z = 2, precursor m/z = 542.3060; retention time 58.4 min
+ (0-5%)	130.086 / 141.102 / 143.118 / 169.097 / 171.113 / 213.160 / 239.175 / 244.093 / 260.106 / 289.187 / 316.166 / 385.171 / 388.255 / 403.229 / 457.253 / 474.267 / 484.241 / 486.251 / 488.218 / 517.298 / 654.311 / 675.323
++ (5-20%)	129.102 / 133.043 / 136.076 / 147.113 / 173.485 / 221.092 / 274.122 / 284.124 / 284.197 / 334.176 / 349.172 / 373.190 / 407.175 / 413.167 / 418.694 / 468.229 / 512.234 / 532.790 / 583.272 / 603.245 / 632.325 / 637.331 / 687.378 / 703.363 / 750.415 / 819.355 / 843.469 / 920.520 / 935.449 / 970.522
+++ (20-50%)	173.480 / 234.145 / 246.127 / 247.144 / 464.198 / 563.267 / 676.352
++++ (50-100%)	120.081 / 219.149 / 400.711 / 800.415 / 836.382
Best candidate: LGIPADEVAAK, 99%
Bonds covered: 9 of 10
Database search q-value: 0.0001
Source protein: Pyrimidine 5-nucleotidase (CHLRE_12g524700v5, A8J5M0)
Residues: 49-59
Observed mass: 1082.597 Da
Residues whose order the peaks leave open: none
Assignments:
* 800.415 = y8
* 400.711 = y8^2
* 703.363 = y7
* 632.325 = y6
* 129.102 = y1-H2O
* 512.234 = int PADEV
* 413.167 = int PADE
* 970.522 = y10
* 284.197 = b3
* 147.113 = y1
* 583.272 = int PADEVA
* 284.124 = int PAD
* 130.086 = y1-NH3
* 289.187 = y3
* 517.298 = y5
* 171.113 = b2
* 143.118 = a2
* 388.255 = y4
* 457.253 = y9^2
Probably co-isolated: FVC[Carbamidomethyl]IVDDSK, 2+, precursor 541.76. Ions: y2 234.145, b2 247.144, y3 349.172, b3 407.175, y4 464.198, y5 563.267, y6 676.352, y7 836.382, y8 935.449

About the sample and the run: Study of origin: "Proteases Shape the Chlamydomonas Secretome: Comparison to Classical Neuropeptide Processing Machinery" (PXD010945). Organism of origin: Chlamydomonas reinhardtii. Sample conditions: material: soluble secretome of mating gametes; extract: SDS-PAGE gel slice, tryptic digest. Cleavage enzyme: trypsin. Data were collected with HCD fragmentation on Orbitrap Fusion.